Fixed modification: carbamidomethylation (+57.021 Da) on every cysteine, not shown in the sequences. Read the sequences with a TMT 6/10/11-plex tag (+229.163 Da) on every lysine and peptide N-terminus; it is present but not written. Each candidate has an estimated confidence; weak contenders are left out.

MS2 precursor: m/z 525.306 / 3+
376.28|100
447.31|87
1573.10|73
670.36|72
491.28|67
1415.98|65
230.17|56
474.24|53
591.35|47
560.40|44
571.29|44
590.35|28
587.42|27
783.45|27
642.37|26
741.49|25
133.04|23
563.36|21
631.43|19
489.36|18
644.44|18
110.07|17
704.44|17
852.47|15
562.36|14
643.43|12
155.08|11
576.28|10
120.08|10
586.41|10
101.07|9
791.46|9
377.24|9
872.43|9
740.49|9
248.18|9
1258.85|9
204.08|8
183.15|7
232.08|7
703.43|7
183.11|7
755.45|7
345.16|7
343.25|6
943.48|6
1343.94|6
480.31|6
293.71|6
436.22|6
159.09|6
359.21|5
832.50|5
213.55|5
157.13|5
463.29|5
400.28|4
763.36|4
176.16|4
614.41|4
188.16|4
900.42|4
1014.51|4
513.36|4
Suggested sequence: EDPVLCALAK
Conf.: 99%
Modified residues: only the fixed ones
Elemental formula: C64[13C]8H122N14[15N]2O20S
Calculated mass: 1572.8951 Da
Explained intensity: 47%
Cleavages seen: 9 of 9
Neutral mass: 1572.896 Da
Specificity: one end was not made by the enzyme
Order not fixed by the main ion series: none
Matched peaks:
  376.28 y1
  447.31 y2
  560.40 y3
  631.43 y4
  791.46 y5
  359.21 b1
  474.24 b2
  571.29 b3
  670.36 b4
  783.45 b5
  943.48 b6
  1014.51 b7
  614.41 y4-NH3
  642.37 a4
  755.45 a5
  345.16 internal-LCA
  133.04 C(cam) immonium
  230.17 whole tag

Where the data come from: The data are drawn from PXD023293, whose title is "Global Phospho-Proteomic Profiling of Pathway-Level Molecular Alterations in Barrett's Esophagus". The origin of the sample is Homo sapiens. Experimental condition: material: esophageal biopsy; multiplexed: Barrett's esophagus, paired adjacent normal and non-Barrett's control biopsies. The protease used was trypsin. Data were collected on Q Exactive HF-X. Fragment peaks have been charge-reduced to 1+ wherever their charge could be determined.